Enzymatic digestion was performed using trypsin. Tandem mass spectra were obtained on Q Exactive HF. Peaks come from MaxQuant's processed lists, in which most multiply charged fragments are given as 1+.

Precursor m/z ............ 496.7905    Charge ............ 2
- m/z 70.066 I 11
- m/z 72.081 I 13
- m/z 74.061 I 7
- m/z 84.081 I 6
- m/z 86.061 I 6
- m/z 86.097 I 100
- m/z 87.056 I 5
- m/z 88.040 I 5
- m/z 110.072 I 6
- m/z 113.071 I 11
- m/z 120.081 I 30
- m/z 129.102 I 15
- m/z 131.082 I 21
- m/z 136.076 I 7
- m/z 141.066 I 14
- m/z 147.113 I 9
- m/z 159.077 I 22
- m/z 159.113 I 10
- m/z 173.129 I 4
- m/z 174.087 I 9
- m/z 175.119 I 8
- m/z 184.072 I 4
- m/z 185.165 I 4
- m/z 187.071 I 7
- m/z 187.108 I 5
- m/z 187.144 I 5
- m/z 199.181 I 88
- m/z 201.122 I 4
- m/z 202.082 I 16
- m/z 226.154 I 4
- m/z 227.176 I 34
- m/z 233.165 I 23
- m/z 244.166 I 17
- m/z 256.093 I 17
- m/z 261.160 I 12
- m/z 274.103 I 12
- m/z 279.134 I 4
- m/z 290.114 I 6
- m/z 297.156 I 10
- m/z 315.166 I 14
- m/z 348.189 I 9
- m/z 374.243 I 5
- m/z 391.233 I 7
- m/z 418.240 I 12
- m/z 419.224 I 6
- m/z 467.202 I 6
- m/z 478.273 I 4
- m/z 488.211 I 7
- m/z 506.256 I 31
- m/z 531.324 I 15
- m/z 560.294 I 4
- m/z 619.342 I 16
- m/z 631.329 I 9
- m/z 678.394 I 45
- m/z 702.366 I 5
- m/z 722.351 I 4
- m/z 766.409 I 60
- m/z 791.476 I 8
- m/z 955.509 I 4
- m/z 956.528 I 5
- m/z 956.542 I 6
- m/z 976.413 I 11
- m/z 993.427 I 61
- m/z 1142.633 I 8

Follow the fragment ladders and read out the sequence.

Converting the precursor at m/z 496.7905 (2+) to neutral mass gives 991.566 Da.

We read the y series from the C-terminus, starting from water plus a proton (19.018):
y1 147.113: +128.095 = K
y3 348.189: +201.076 = a gap that may be N + S (this step gives no order)
y4 419.224: +71.035 = A
y5 506.256: +87.032 = S
y6 619.342: +113.086 = L/I
y7 766.409: +147.067 = F
From the last y ion to the whole peptide (MH+): 226.16 = possibly L/I + L/I

b ions: N-terminus first, starting mass one proton (1.007):
b2 227.176: +226.169 = possibly L/I + L/I
b3 374.243: +147.067 = F

Partial sequence: [gap 226.169]FLSA[gap 201.076]K. Any L could be I.

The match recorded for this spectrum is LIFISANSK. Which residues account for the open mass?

LI weighs 226.168, for the gap of 226.169.
NS weighs 201.075, for the gap of 201.076.
Peptide mass: 991.570 Da (calculated).

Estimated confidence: 0.99
What each peak is: imm(K-NH3) = 84.081, imm(L/I) = 86.097, imm(N) = 87.056, imm(F) = 120.081, y(1)-H2O = 129.102, SA-CO internal = 131.082, SA-H2O internal = 141.066, y(1) = 147.113, SA internal = 159.077, IS-CO internal = 173.129, NS-CO internal = 174.087, NS-H2O internal = 184.072, a(2) = 199.181, IS internal = 201.122, NS internal = 202.082, b(2) = 227.176, IF-CO internal = 233.165, IF internal = 261.160, y(3) = 348.189, b(3) = 374.243, y(4) = 419.224, y(5) = 506.256, y(6) = 619.342, y(7) = 766.409